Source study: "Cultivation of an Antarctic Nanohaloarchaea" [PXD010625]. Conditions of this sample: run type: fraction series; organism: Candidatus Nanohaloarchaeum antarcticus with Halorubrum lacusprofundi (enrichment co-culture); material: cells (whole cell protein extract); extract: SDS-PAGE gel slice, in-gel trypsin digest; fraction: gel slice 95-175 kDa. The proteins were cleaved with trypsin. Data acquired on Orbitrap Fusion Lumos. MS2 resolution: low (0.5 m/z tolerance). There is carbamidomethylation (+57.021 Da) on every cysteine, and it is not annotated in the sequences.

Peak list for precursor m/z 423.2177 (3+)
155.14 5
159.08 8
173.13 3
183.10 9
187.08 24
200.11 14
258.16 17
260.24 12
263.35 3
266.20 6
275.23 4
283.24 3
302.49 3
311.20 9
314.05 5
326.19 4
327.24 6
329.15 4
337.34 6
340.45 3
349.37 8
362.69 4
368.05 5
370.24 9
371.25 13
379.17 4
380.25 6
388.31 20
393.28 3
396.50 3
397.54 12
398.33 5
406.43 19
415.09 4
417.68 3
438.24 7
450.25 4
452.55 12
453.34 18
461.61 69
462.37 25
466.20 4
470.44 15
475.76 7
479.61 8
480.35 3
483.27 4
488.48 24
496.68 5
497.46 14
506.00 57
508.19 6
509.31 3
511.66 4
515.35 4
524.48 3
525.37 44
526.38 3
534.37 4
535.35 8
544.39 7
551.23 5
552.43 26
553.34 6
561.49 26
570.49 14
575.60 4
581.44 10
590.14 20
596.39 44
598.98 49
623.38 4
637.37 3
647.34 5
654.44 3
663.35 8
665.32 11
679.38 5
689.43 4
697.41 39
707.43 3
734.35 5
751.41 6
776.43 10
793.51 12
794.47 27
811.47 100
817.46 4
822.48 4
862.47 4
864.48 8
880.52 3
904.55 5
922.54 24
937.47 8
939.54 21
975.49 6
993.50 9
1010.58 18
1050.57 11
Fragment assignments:
y2 +LK: 260.24
y3 +Q: 388.31
y4 +H: 525.37
y5 +A: 596.39
y6 +T: 697.41
y6^2: 349.37
y7 +N: 811.47
y7^2: 406.43
y8 +Q: 939.54
y8^2: 470.44
y9 +A: 1010.58
y9^2: 506.00
y10^2 +E: 570.49
y11^2 +G: 598.98
b3 +AGE: 258.16
b4 +A: 329.15
b9: 880.52
y3-18: 370.24
y3-17: 371.25
y7-18: 793.51
y7-17: 794.47
y8-17: 922.54
y9-17: 993.50
b4-18: 311.20
b11-18^2: 552.43
b11^2 or y10-18^2: 561.49
y4 M+1: 526.38
Likeliest peptide: AGEAQNTAHQLK, confident, 99%
Formula: C52H86N18O19 | Calculated monoisotopic mass: 1266.6317 Da | Precursor mass error: -0.3 ppm | Share of listed intensity explained: 53% | Backbone bonds with an ion: 10 of 11 | Order not shown by the fragments: L11-K12